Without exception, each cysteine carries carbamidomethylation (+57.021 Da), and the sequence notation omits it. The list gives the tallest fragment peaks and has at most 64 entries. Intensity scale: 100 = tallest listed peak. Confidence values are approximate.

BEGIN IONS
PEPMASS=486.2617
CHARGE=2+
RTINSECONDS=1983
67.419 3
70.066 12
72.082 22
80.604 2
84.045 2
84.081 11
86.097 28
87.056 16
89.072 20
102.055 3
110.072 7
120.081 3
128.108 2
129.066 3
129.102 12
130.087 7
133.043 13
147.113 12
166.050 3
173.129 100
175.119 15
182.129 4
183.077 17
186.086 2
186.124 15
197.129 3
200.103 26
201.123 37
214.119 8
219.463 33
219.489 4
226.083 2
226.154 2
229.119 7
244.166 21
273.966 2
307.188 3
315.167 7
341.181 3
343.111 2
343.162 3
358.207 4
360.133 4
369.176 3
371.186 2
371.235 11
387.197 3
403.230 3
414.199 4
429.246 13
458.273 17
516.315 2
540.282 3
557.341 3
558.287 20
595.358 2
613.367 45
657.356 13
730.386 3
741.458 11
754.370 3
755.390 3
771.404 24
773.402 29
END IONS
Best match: SLNVEANPK
How sure: 0.99
Molecular formula: C41H70N12O15; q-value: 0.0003; Precursor neutral mass: 970.509 Da; Residues the ladder does not order: S1-L2
Marked peaks: 70.066 [imm(P)], 72.082 [imm(V)], 84.045 [imm(E-H2O)], 84.081 [imm(K-NH3)], 86.097 [imm(L/I)], 87.056 [imm(N)], 102.055 [imm(E)], 129.102 [y1-H2O], 130.087 [y1-NH3], 147.113 [y1], 173.129 [a2], 186.086 [internal-AN], 186.124 [internal-NV-CO], 201.123 [b2], 214.119 [internal-NV], 226.154 [y2-H2O], 229.119 [internal-VE], 244.166 [y2], 315.167 [b3], 341.181 [y3-NH3], 343.162 [internal-NVE], 358.207 [y3], 414.199 [internal-NVEA], 429.246 [y4], 540.282 [y5-H2O], 558.287 [y5], 657.356 [y6], 754.370 [y7-NH3], 771.404 [y7]

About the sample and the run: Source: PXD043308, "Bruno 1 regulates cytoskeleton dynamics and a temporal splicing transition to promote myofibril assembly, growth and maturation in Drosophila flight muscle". Taxon: Drosophila melanogaster. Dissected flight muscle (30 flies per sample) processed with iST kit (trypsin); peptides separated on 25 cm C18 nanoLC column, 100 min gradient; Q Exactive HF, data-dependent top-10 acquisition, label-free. Peptides were generated by digestion with trypsin. Setup: Q Exactive HF, HCD.